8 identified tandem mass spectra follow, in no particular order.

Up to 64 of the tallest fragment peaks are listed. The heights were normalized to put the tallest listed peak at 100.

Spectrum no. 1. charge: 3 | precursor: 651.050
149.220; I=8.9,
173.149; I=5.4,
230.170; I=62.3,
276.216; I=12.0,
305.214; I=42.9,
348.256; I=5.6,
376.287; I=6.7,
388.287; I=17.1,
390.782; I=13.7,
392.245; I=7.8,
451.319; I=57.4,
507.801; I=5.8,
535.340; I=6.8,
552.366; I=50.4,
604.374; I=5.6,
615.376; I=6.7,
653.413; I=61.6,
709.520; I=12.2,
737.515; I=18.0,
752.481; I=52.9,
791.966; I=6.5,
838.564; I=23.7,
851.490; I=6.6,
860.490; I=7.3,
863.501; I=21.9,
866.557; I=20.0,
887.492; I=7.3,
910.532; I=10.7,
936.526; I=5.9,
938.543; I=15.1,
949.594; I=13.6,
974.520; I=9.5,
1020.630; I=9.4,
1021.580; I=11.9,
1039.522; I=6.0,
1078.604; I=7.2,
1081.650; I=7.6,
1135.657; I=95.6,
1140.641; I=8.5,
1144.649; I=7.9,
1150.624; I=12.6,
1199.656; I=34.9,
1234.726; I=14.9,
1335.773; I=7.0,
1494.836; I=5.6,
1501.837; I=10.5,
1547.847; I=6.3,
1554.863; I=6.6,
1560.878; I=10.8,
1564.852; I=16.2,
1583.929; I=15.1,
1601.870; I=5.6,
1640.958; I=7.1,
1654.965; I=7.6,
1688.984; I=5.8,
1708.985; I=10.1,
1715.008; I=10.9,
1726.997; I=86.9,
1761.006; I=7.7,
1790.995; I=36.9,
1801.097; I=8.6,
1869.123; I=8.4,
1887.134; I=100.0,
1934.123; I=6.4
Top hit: [+304.2071]-K[+304.2071]EM[+15.9949]ADVTTK[+304.2071]
How sure: 99%
Peak assignments:
mz,ion
305.214,whole tag
451.319,y1
535.340,y2-NH3
552.366,y2
653.413,y3
709.520,a1
737.515,b1
752.481,y4
838.564,a2
866.557,b2
938.543,y6
949.594,b3-CH4SO
1020.630,b4-CH4SO
1021.580,y7-CH4SO
1135.657,b5-CH4SO
1150.624,y8-CH4SO
1199.656,b5
1234.726,b6-CH4SO
1335.773,b7-CH4SO

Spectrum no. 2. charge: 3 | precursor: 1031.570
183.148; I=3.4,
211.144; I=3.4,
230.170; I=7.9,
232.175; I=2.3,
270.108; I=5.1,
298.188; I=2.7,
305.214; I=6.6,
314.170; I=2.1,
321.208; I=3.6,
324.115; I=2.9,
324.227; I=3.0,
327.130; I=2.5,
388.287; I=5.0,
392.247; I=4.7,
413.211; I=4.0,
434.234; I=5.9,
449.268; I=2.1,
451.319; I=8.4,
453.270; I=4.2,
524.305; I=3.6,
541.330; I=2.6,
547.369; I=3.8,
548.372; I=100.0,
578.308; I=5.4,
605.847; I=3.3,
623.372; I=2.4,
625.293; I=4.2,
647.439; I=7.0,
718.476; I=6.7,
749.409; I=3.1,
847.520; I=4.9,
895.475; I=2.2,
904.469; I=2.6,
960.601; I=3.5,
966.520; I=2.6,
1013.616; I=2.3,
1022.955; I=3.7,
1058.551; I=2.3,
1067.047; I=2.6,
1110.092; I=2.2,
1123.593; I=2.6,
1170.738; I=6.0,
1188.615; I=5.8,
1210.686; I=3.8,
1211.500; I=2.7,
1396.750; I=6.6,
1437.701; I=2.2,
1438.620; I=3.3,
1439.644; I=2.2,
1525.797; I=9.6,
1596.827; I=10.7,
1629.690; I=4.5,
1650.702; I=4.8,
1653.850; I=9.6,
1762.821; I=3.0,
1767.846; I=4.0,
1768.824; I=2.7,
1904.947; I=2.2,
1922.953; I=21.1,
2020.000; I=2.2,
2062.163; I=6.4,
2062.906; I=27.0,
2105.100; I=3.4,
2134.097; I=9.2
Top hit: [+304.2071]-SGEAK[+304.2071]EGEEAGPGDPLLEAVPK[+304.2071]
How sure: 99%
Peak assignments:
mz,ion
183.148,internal-PL-CO
211.144,internal-PL
270.108,internal-PGD
305.214,whole tag
314.170,internal-LEA
324.227,y3++
327.130,internal-GPGD
392.247,b1
449.268,b2
451.319,y1
453.270,internal-PLLE
524.305,internal-PLLEA
541.330,b5++
548.372,y2
578.308,b3
605.847,b6++
623.372,internal-PLLEAV
647.439,y3
718.476,y4
847.520,y5
904.469,b13++
960.601,y6
1067.047,b16++
1123.593,b17++
1170.738,y8
1210.686,b6
1396.750,b8
1525.797,b9
1596.827,b10
1653.850,b11
1904.947,b14-H2O
1922.953,b14
2020.000,b15

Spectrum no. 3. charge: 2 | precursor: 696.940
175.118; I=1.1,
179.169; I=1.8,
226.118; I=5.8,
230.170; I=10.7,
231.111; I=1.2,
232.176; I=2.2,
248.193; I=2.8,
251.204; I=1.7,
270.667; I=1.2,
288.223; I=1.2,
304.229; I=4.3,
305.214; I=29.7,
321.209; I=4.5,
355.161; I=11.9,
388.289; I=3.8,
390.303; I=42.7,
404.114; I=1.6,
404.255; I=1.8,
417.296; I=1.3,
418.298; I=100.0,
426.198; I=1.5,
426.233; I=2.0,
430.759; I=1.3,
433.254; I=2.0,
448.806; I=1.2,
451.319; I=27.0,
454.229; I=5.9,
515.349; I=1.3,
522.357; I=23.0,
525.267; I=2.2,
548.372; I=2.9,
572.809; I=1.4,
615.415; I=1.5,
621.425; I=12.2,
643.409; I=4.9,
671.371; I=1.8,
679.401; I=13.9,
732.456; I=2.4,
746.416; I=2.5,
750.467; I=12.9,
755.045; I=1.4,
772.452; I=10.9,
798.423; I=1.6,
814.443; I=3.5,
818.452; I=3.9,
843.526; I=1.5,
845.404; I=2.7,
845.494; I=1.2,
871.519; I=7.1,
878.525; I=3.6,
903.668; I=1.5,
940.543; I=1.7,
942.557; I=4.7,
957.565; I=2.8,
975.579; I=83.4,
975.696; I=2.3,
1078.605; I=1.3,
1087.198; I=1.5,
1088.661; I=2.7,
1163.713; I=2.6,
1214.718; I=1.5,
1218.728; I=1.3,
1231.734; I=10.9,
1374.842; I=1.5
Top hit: [+304.2071]-LPQEVAK[+304.2071]
How sure: 99%
Peak assignments:
mz,ion
226.118,internal-PQ
305.214,whole tag
355.161,internal-PQE
390.303,a1
418.298,b1
430.759,y5-H2O++
451.319,y1
454.229,internal-PQEV
515.349,b2
522.357,y2
525.267,internal-PQEVA
615.415,a3
621.425,y3
643.409,b3
732.456,y4-H2O
750.467,y4
772.452,b4
843.526,a5
871.519,b5
878.525,y5
942.557,b6
957.565,y6-H2O
975.579,y6

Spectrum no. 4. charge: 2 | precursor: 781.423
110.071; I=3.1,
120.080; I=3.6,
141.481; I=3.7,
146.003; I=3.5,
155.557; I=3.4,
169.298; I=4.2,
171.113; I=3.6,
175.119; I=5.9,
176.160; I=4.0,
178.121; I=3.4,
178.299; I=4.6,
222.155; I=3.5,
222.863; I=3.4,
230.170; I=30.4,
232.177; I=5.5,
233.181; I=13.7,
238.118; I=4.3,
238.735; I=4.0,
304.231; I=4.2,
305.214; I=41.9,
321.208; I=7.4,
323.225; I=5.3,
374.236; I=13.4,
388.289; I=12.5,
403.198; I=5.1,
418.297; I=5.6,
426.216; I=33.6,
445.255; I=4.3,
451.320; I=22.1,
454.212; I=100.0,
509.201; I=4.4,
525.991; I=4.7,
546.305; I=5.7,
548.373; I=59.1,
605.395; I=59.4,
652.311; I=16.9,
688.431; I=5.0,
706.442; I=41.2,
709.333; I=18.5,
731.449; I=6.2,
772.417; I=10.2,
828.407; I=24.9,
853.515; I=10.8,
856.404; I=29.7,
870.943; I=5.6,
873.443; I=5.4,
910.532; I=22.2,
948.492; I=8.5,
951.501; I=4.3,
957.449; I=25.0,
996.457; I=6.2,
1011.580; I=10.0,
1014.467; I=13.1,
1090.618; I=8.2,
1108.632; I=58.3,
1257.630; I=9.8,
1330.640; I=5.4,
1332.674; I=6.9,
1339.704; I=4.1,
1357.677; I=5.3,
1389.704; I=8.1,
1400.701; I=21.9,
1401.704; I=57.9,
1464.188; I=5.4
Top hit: [+304.2071]-C[+45.9877]PTGFTGPK[+304.2071]
How sure: 90%
Peak assignments:
mz,ion
120.080,immonium F
305.214,whole tag
403.198,internal-PTGF
426.216,a1
451.320,y1
454.212,b1
546.305,y8-NH3++
548.373,y2
605.395,y3
652.311,b3
688.431,y4-H2O
706.442,y4
709.333,b4
772.417,p-H2O++
828.407,a5
853.515,y5
856.404,b5
910.532,y6
957.449,b6
996.457,b7-H2O
1011.580,y7
1014.467,b7
1090.618,y8-H2O
1108.632,y8

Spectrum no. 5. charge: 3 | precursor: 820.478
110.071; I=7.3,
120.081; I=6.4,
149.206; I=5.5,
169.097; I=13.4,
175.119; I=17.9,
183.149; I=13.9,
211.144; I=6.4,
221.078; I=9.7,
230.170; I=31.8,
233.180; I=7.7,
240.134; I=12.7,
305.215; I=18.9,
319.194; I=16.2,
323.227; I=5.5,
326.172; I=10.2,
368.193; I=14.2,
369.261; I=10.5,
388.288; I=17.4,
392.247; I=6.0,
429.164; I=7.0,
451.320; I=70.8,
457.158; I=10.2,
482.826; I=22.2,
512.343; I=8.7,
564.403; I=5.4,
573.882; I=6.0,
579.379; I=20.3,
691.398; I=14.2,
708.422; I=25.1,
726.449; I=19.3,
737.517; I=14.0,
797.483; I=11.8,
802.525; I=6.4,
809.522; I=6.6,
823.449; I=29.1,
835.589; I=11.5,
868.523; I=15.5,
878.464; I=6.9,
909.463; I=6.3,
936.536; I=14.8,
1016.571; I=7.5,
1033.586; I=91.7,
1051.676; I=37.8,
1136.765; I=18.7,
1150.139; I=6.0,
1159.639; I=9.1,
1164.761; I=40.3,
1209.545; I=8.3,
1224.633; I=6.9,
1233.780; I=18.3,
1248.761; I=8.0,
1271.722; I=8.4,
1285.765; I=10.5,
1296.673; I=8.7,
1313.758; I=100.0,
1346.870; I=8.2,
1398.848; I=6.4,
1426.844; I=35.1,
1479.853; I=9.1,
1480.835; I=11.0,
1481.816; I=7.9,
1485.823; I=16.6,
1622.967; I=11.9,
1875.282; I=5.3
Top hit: [+304.2071]-K[+304.2071]VQSLC[+45.9877]IPLDQEK[+304.2071]
How sure: 90%
Peak assignments:
mz,ion
183.149,internal-IP-CO
211.144,internal-IP
305.215,whole tag
326.172,internal-PLD
369.261,b1++
451.320,y1
482.826,b3++
573.882,b5-H2O++
691.398,y3-NH3
708.422,y3
737.517,b1
823.449,y4
936.536,y5
1033.586,y6
1051.676,b4
1136.765,a5
1164.761,b5
1285.765,a6
1313.758,b6
1398.848,a7
1426.844,b7

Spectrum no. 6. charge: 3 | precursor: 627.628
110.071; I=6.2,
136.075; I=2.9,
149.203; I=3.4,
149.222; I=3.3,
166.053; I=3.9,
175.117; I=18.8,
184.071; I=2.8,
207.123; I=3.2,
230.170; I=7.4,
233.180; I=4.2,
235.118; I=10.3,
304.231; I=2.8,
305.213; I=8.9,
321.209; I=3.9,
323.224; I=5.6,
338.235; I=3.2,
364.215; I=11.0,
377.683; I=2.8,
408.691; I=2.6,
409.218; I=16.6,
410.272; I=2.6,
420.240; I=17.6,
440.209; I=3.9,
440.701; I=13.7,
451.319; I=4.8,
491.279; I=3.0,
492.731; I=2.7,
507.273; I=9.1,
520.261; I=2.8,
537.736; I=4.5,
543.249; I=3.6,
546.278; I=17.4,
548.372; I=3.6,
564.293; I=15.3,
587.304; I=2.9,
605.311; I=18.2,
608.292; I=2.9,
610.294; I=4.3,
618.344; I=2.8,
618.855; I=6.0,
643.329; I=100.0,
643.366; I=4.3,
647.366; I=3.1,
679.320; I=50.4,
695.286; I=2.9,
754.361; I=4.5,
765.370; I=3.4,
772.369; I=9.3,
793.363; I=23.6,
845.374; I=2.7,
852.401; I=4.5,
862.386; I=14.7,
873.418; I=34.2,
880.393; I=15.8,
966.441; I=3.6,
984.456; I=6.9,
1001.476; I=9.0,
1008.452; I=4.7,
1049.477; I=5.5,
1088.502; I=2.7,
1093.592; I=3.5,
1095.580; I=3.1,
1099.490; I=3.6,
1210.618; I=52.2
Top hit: [+304.2071]-DSGDNSQTEPHSFR
How sure: 99%
Peak assignments:
mz,ion
110.071,immonium H
175.117,y1
207.123,internal-PH-CO
235.118,internal-PH
305.213,whole tag
377.683,y6-H2O++
409.218,y3
420.240,b1
492.731,y8-NH3++
507.273,b2
546.278,y4
564.293,b3
643.329,y5
679.320,b4
754.361,y6-H2O
765.370,a5
772.369,y6
793.363,b5
845.374,b13-NH3++
852.401,a6
862.386,b6-H2O
873.418,y7
880.393,b6
984.456,y8-NH3
1001.476,y8
1008.452,b7
1088.502,y9

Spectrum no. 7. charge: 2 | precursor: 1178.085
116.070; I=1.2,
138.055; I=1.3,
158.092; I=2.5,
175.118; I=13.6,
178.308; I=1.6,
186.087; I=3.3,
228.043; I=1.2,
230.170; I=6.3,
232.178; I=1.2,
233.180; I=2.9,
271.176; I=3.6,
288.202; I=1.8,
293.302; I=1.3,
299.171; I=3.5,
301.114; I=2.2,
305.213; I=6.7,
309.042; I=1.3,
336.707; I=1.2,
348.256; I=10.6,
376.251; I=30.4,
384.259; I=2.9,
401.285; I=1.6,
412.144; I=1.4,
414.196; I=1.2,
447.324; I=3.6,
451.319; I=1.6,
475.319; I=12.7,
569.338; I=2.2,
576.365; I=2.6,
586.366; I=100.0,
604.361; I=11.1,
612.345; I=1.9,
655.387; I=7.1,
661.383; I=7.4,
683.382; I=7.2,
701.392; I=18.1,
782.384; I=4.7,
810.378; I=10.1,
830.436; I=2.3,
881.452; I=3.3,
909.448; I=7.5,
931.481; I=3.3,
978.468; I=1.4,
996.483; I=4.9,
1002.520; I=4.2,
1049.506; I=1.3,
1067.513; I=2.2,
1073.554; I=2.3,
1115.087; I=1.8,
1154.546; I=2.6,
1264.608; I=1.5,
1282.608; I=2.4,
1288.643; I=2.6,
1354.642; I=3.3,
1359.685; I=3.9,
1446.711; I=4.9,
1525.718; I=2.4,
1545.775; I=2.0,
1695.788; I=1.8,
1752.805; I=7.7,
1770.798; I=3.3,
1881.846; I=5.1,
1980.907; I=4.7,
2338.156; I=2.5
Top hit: [+304.2071]-AVEGC[+45.9877]VSASQAATEDGQLLR
How sure: 90%
Peak assignments:
mz,ion
158.092,y1-NH3
175.118,y1
186.087,internal-GQ
271.176,y2-NH3
288.202,y2
299.171,internal-GQL
301.114,internal-DGQ
305.213,whole tag
348.256,a1
376.251,b1
384.259,y3-NH3
401.285,y3
414.196,internal-DGQL
447.324,a2
475.319,b2
569.338,y5-NH3
576.365,a3
586.366,y5
604.361,b3
661.383,b4
683.382,y6-H2O
701.392,y6
782.384,a5
810.378,b5
830.436,y7
881.452,a6
909.448,b6
931.481,y8
978.468,b7-H2O
996.483,b7
1002.520,y9
1049.506,b8-H2O
1067.513,b8
1073.554,y10
1154.546,b9
1264.608,b10-H2O
1282.608,b10
1288.643,y12
1359.685,y13
1446.711,y14
1525.718,b13
1545.775,y15

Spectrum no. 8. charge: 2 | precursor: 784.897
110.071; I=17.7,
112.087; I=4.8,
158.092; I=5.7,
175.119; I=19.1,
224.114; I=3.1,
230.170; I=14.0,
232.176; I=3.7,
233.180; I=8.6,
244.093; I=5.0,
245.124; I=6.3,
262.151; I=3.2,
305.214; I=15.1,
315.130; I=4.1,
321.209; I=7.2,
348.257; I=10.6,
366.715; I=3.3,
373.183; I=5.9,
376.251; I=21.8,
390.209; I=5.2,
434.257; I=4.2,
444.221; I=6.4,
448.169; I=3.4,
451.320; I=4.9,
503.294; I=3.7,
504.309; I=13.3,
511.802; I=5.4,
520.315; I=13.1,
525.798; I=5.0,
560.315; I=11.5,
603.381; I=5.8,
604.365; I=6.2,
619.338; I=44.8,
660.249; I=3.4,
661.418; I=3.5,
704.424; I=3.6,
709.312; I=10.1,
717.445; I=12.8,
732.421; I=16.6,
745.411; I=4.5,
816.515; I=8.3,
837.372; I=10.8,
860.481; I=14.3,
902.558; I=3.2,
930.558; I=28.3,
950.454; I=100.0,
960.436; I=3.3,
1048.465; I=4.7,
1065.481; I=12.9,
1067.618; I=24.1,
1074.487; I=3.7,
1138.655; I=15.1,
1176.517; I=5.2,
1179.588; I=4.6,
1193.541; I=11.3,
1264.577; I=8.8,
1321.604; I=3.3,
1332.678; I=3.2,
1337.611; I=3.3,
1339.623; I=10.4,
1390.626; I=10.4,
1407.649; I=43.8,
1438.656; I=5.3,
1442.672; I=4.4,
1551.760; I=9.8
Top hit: [+304.2071]-AQDIQC[+45.9877]GLQSR
How sure: 90%
Peak assignments:
mz,ion
112.087,immonium R-NH3
158.092,y1-NH3
175.119,y1
244.093,internal-QD
245.124,y2-NH3
262.151,y2
305.214,whole tag
348.257,a1
373.183,y3-NH3
376.251,b1
390.209,y3
448.169,internal-IQC[+45.9877]G
503.294,y4
504.309,b2
560.315,y5
619.338,b3
704.424,a4
709.312,y6
732.421,b4
837.372,y7
860.481,b5
950.454,y8
1048.465,y9-NH3
1065.481,y9
1176.517,y10-NH3
1179.588,b8
1193.541,y10

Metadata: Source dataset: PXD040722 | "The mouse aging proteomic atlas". Species sampled: Mus musculus. Enzymatic digestion was performed using trypsin. The mass spectrometer used for acquisition was Orbitrap Fusion Lumos.